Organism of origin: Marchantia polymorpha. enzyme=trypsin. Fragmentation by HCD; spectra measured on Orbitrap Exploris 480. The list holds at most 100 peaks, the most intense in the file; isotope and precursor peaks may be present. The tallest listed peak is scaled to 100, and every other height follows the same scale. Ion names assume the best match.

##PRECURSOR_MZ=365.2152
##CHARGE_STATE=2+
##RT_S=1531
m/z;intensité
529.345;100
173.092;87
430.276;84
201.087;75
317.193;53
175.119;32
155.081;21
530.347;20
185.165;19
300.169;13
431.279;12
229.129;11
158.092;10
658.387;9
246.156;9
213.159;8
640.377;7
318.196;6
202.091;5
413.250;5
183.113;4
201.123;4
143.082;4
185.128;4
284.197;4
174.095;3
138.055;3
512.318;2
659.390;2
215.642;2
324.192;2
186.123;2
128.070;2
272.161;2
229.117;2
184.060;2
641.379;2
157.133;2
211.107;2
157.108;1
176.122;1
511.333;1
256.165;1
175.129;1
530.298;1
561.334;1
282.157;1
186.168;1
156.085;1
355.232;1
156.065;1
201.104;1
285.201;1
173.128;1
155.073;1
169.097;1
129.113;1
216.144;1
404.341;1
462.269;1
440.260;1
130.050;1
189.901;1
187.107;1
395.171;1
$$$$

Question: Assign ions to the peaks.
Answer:
175.119 → y1 +R
246.156 → y2 +A
317.193 → y3 +A
430.276 → y4 +I
215.642 → y4(2+)
529.345 → y5 +V
658.387 → y6 +E
201.087 → b2 +AE
157.108 → y1-H2O
158.092 → y1-NH3
229.129 → y2-NH3
300.169 → y3-NH3
413.250 → y4-NH3
512.318 → y5-NH3
640.377 → y6-H2O
173.092 → a2
272.161 → a3
143.082 → internal AA
157.133 → internal IA-CO
185.128 → internal IA
185.165 → internal VI-CO
201.123 → internal EV-CO
211.107 → internal EV-H2O
213.159 → internal VI
229.117 → internal EV
256.165 → internal IAA
284.197 → internal VIA
355.232 → internal VIAA
129.113 → imm. R
174.095 → a2 M+1
176.122 → y1 M+1
186.168 → internal VI-CO M+1
202.091 → b2 M+1
216.144 → y4(2+) M+1
285.201 → internal VIA M+1
318.196 → y3 M+1
431.279 → y4 M+1
530.347 → y5 M+1
641.379 → y6-H2O M+1
659.390 → y6 M+1

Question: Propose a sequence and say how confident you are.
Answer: AEVIAAR (good)

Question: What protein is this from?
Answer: AAA+ ATPase domain-containing protein (AXG93_2016s1270, A0A176VWR6), residues 331 to 337 (other genes whose proteins hold it: 1).

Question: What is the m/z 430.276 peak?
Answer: The ion observed at m/z 430.276 is y4. It represents the last 4 residues (IAAR), charge 1+.